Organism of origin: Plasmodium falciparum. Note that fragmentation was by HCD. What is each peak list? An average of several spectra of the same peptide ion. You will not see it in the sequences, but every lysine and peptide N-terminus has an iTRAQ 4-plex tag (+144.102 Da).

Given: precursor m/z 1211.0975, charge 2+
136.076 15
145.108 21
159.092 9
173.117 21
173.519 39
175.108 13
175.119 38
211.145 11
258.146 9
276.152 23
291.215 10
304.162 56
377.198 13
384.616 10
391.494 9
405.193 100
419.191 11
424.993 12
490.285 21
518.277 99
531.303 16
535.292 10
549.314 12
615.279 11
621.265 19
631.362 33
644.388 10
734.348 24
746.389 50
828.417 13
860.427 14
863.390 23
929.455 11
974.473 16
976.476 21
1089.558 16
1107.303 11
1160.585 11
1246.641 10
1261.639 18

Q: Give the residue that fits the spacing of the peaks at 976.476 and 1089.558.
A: Gap: 113.082 | Match: leucine or isoleucine (L/I) | Residue mass: 113.084

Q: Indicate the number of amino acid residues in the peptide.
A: It contains 18 residues.

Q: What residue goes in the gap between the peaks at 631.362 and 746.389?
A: The spacing of 115.027 matches aspartate (D), whose residue mass is 115.027.

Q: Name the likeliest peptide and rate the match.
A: MEILDNNWTALLELW(+15.99)DER, probability 99%

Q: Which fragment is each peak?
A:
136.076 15 ?
145.108 21 intact tag
159.092 9 W immonium
173.117 21 ?
173.519 39 ?
175.108 13 ?
175.119 38 y1+
211.145 11 ?
258.146 9 ?
276.152 23 b1+
291.215 10 ?
304.162 56 y2+
377.198 13 a2+
384.616 10 ?
391.494 9 ?
405.193 100 b2+
419.191 11 y3+
424.993 12 ?
490.285 21 a3+
518.277 99 b3+
531.303 16 ?
535.292 10 ?
549.314 12 ?
615.279 11 ?
621.265 19 y4+
631.362 33 b4+
644.388 10 ?
734.348 24 y5+
746.389 50 b5+
828.417 13 ?
860.427 14 b6+
863.390 23 y6+
929.455 11 ?
974.473 16 b7+
976.476 21 y7+
1089.558 16 y8+
1107.303 11 ?
1160.585 11 ?
1246.641 10 ?
1261.639 18 ?